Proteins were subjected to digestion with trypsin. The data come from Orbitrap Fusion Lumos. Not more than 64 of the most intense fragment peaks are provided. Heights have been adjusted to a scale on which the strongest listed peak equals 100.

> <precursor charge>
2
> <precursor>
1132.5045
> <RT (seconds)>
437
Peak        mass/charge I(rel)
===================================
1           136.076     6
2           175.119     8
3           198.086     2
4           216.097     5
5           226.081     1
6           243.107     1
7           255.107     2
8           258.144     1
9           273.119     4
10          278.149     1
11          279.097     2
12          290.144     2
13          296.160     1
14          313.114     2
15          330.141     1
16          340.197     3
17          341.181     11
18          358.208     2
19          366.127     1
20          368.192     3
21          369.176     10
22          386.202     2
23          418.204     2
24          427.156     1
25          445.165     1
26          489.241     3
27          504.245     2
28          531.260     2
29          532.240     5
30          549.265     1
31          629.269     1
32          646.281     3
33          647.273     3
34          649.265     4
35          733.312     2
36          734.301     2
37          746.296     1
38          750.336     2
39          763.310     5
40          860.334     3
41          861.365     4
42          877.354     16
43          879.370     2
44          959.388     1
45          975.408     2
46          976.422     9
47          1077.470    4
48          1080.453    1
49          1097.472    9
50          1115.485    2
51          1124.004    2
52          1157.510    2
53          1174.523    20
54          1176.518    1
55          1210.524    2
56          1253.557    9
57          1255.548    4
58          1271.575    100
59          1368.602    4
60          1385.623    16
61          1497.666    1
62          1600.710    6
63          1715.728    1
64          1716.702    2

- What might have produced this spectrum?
  QSGLYDSQNPPTVNNC(cam)AQDR (confidence 0.99)

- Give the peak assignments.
  imm Y 136.076, y1+ 175.119, b2-H2O+ 198.086, b2+ 216.097, int QN 243.107, b3-H2O+ 255.107, int SGL 258.144, b3+ 273.119, int PPT-H2O 278.149, int YD 279.097, y2+ 290.144, int PPT 296.160, int SQN 330.141, a4+ 358.208, int YDS 366.127, b4-H2O+ 368.192, b4-NH3+ 369.176, b4+ 386.202, y3+ 418.204, int DSQN 445.165, y4+ 489.241, b5-H2O+ 531.260, b5-NH3+ 532.240, b5+ 549.265, b6-H2O+ 646.281, b6-NH3+ 647.273, y5+ 649.265, b7-H2O+ 733.312, b7-NH3+ 734.301, y6+ 763.310, y7-NH3+ 860.334, b8-H2O+ 861.365, y7+ 877.354, y8-NH3+ 959.388, b9-H2O+ 975.408, y8+ 976.422, y9+ 1077.470, y10-NH3+ 1157.510, y10+ 1174.523, y11-H2O+ 1253.557, y11+ 1271.575, y12-NH3+ 1368.602, y12+ 1385.623, y14+ 1600.710, y15+ 1715.728

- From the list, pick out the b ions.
  b2, b3, b4 and b5.

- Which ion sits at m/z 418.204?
  Peak at m/z 418.204, assigned y3+: the last 3 residues (QDR), charge 1+.

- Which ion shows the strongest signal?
  The ion y11+ accounts for m/z 1271.575: the last 11 residues (PPTVNNCAQDR), charge 1+.